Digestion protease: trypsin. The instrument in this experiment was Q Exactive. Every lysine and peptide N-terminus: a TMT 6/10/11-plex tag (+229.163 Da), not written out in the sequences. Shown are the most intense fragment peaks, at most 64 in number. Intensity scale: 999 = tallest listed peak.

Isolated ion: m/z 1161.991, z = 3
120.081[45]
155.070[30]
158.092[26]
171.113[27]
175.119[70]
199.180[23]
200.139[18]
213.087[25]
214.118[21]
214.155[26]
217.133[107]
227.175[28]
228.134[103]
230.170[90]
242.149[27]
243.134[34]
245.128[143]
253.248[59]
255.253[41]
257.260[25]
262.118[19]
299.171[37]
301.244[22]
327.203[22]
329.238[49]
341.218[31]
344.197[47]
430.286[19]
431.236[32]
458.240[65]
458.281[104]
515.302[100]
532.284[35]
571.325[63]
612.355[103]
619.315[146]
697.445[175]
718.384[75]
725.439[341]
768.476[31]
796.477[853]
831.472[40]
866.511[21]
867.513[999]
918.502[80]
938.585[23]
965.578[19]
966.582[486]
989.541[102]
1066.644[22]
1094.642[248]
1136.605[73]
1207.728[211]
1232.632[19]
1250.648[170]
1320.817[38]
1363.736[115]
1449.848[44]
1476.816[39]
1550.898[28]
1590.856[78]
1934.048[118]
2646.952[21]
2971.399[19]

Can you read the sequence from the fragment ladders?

Precursor m/z = 1161.991, charge = 3+, neutral mass = 3482.951 Da.

Stepping through the y ions from the C-terminus, beginning from water plus a proton (19.018):
y1 175.119: +156.101 = R
y(n) 431.236: +256.117 = possibly Q + Q
y(n) 532.284: +101.048 = T
y(n) 619.315: +87.031 = S
y(n) 718.384: +99.069 = V
y(n) 831.472: +113.088 = L/I
y(n) 918.502: +87.030 = S
y(n) 989.541: +71.039 = A
y(n) 1136.605: +147.064 = F
y(n) 1250.648: +114.043 = N
y(n) 1363.736: +113.088 = L/I
y(n) 1476.816: +113.080 = L/I
y(n) 1590.856: +114.040 = N
y(n) 1934.048: +343.192 = an unread stretch
Interval from the last y ion to the full peptide (MH+): 1549.91 = an unread stretch

We read the b series from the N-terminus, starting from a proton (1.007):
b1 329.238: +328.231 = V with the terminal +229.16
b2 458.281: +129.043 = E
b3 515.302: +57.021 = G
b4 612.355: +97.053 = P
b5 725.439: +113.084 = L/I
b6 796.477: +71.038 = A
b7 867.513: +71.036 = A
b8 966.582: +99.069 = V
b9 1094.642: +128.060 = Q
b10 1207.728: +113.086 = L/I
b11 1320.817: +113.089 = L/I
b12 1449.848: +129.031 = E
b13 1550.898: +101.050 = T

Sequence with mass gaps: VEGPLAAVQLLET[343.192]NLLNFASLVST[256.117]R. L stands for leucine or isoleucine, which have the same mass.

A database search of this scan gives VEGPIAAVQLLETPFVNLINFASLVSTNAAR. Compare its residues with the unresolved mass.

343.192 = PFV (calculated 343.190)
256.117 = NAA (calculated 256.117)
Total: 3482.934 Da calculated, 3482.951 Da from the precursor.

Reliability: very strong
Identified fragments: [(120.08, "F immonium"), (158.09, "y1-NH3"), (171.11, "internal-AV"), (175.12, "y1"), (199.18, "internal-LL-CO"), (200.14, "internal-VQ-CO"), (214.12, "internal-VN"), (214.16, "internal-QL-CO"), (217.13, "internal-PF-CO"), (227.18, "internal-LL"), (228.13, "internal-VQ"), (230.17, "cleaved tag"), (242.15, "internal-QL"), (243.13, "internal-LE"), (245.13, "internal-PF"), (262.12, "internal-NF"), (299.17, "internal-AVQ"), (301.24, "a1"), (327.20, "internal-VNL"), (329.24, "b1"), (341.22, "internal-VQL"), (344.20, "internal-PFV"), (430.29, "a2"), (431.24, "y4"), (458.24, "internal-PFVN"), (458.28, "b2"), (515.30, "b3"), (532.28, "y5"), (571.33, "internal-PFVNL"), (612.36, "b4"), (619.32, "y6"), (697.45, "a5"), (718.38, "y7"), (725.44, "b5"), (768.48, "a6"), (796.48, "b6"), (831.47, "y8"), (867.51, "b7"), (918.50, "y9"), (938.59, "a8"), (966.58, "b8"), (989.54, "y10"), (1066.64, "a9"), (1094.64, "b9"), (1136.61, "y11"), (1207.73, "b10"), (1232.63, "y12-H2O"), (1250.65, "y12"), (1320.82, "b11"), (1363.74, "y13"), (1449.85, "b12"), (1476.82, "y14"), (1550.90, "b13"), (1590.86, "y15"), (1934.05, "y18")]